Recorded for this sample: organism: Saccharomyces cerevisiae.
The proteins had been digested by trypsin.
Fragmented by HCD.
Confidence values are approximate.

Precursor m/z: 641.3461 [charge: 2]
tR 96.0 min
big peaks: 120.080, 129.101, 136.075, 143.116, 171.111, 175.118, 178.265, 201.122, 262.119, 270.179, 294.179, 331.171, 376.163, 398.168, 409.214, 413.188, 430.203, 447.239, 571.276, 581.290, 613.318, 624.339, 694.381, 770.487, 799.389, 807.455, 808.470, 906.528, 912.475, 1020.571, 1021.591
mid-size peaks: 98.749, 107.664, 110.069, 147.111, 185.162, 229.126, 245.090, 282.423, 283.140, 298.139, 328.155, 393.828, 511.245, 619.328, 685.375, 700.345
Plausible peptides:
  FNNVLLTADKF, near certain
Elemental formula: C60H92N14O17
Monoisotopic mass: 1280.6765 Da
Intensity explained: 35%
Cleavages seen: 7 of 10
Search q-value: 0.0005
Neutral mass: 1280.678 Da
Peaks accounted for:
mz,ion
120.08,imm(F)
245.09,b2-NH3+
262.12,b2+
294.18,y2+
376.16,b3+
409.21,y3+
581.29,y5+
694.38,y6+
807.46,y7+
906.53,y8+
1020.57,y9+